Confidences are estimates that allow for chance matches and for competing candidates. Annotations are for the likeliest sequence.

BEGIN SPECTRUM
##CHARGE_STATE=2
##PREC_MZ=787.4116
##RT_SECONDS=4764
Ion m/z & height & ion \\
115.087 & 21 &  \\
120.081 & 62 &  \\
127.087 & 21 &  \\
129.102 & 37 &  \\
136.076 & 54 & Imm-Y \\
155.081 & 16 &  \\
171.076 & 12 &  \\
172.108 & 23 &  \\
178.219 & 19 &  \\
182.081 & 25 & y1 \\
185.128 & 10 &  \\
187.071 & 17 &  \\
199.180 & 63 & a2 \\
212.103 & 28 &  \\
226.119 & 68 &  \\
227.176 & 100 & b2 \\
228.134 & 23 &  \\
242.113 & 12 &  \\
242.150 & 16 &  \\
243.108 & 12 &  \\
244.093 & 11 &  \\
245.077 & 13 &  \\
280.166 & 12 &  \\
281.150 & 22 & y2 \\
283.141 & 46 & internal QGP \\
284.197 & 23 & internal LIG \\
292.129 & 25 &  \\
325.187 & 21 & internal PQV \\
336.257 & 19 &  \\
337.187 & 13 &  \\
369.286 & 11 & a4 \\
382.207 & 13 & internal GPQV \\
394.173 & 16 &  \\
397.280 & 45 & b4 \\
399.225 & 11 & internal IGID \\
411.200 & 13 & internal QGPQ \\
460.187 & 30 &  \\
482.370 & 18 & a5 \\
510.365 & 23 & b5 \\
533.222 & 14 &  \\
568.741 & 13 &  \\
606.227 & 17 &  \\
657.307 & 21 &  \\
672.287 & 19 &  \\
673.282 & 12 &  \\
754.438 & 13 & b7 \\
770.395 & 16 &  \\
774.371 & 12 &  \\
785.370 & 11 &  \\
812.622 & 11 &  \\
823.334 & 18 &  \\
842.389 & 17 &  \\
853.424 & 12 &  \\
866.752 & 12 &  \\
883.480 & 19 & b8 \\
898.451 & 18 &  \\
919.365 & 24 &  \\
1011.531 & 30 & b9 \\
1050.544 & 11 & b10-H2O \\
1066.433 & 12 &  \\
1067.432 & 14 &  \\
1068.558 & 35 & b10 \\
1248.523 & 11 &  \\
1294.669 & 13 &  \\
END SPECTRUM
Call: ILIGIDEEQGPQVY (confidence 0.99)
Mods: none
Elemental formula: C71H112N16O24
Mass error: +3.2 ppm
Explained intensity: 42%
Observed mass: 1572.809 Da
Residues the ladder does not order: I3-G4, D6-E7, P11-Q12

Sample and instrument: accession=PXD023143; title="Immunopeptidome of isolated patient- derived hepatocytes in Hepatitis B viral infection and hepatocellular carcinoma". The sample was obtained from Homo sapiens. Conditions of this sample: extract: HLA-I bound peptides (immunoprecipitation). The peptides went into the measurement without being digested by a protease. Spectra were acquired by HCD fragmentation; the instrument was Orbitrap Fusion Lumos.